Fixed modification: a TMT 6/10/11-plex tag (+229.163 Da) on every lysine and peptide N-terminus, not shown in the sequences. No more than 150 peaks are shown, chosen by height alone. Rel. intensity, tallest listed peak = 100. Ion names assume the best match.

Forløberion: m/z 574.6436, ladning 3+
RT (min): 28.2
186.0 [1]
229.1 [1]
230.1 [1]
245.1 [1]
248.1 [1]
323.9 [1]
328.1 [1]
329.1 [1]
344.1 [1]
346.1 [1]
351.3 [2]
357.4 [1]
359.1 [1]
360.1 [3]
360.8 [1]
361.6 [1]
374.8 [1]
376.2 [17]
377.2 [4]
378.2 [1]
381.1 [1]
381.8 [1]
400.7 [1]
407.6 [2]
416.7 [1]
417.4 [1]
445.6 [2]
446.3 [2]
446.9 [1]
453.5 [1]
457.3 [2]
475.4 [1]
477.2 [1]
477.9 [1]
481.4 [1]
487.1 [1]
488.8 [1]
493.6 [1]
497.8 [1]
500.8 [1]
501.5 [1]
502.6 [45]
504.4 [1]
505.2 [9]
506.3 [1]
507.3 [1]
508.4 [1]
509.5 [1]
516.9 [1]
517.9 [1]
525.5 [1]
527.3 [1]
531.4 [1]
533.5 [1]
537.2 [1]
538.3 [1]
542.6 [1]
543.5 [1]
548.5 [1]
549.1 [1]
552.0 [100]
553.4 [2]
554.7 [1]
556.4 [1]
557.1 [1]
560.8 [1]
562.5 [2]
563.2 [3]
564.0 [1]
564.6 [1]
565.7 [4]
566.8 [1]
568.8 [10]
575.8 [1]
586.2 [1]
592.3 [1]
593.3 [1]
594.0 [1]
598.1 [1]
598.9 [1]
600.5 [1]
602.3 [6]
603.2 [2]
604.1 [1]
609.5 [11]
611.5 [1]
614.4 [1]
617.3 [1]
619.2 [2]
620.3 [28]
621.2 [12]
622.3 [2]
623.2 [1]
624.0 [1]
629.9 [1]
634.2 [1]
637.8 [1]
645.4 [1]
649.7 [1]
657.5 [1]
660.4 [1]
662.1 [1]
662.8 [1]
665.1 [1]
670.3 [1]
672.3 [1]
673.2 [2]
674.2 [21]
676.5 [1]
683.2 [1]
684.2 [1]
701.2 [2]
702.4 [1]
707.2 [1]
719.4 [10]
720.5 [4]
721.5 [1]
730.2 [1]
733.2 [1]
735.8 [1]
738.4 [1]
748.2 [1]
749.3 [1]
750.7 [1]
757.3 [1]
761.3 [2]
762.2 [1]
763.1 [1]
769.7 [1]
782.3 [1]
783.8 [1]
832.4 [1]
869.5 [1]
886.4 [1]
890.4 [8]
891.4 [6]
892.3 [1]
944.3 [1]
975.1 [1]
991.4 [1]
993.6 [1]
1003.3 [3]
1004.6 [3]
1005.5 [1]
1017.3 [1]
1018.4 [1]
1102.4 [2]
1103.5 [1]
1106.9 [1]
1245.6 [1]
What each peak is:
* 376.2 = y1 +K
* 505.2 = y2 +E
* 620.3 = y3 +D
* 719.4 = y4 +V
* 360.1 = y4²⁺
* 890.4 = b6
* 445.6 = b6²⁺
* 502.6 = b7²⁺ +I
* 552.0 = b8²⁺ +V
* 609.5 = b9²⁺ +D
* 674.2 = b10²⁺ +E
* 602.3 = y3-H2O
* 568.8 = precursor-H2O³⁺
* 377.2 = y1 isotope
* 506.3 = y2 isotope
* 603.2 = y3-H2O isotope
* 621.2 = y3 isotope
* 720.5 = y4 isotope
* 891.4 = b6 isotope
Potential peptides:
* DSTEVEIVDEK [0.99]
Molecular formula: C68[13C]8H126N14[15N]2O28
Precursor mass error: -2.7 ppm
Share of listed intensity explained: 77%
Bond coverage: 5 of 10
Neutral mass: 1720.909 Da
Order not shown by the fragments: D1-E6

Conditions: Origin (species): Homo sapiens. Recorded for this sample: material: nuclear lysate; extract: streptavidin enrichment of biotin-tagged chromatin proteins. Proteolytic enzyme: trypsin. How were the spectra acquired? On LTQ Orbitrap, using CID. Expect fragment mass errors of up to 0.5 m/z.